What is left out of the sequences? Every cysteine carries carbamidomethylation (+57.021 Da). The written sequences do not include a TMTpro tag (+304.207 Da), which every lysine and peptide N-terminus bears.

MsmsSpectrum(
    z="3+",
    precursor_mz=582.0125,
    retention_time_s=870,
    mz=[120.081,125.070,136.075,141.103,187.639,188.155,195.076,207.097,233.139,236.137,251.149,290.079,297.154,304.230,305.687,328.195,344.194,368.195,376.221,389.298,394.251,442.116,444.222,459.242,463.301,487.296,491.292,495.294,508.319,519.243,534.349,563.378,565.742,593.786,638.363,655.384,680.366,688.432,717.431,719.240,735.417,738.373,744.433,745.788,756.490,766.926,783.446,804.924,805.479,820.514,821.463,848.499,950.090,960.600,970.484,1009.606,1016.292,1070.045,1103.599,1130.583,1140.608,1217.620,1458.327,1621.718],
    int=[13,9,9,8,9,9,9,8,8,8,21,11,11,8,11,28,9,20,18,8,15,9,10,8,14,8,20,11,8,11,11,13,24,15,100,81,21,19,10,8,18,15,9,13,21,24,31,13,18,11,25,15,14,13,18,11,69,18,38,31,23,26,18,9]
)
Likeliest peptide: WFPLLGAPAGAALR
Match probability: 99%
Alternative assignments: none
Modifications: only the fixed ones | Molecular formula: C78[13C]7H131N19[15N]2O18 | Theoretical neutral mass: 1743.0157 Da | Organism: Homo sapiens | Order taken from the database: G6-A7, P8-A9, G10-R14
Fragment annotation: {"487.30": "y5", "655.38": "y7", "328.20": "y7²⁺", "783.45": "y9", "1009.61": "y11", "491.29": "b1", "638.36": "b2", "735.42": "b3", "848.50": "b4", "463.30": "a1", "297.15": "internal-GAPA", "120.08": "imm F"}

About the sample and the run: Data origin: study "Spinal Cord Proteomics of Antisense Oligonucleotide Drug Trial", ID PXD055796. The material is from Homo sapiens. Peptides were generated by digestion with trypsin. Instrument: Orbitrap Astral, HCD.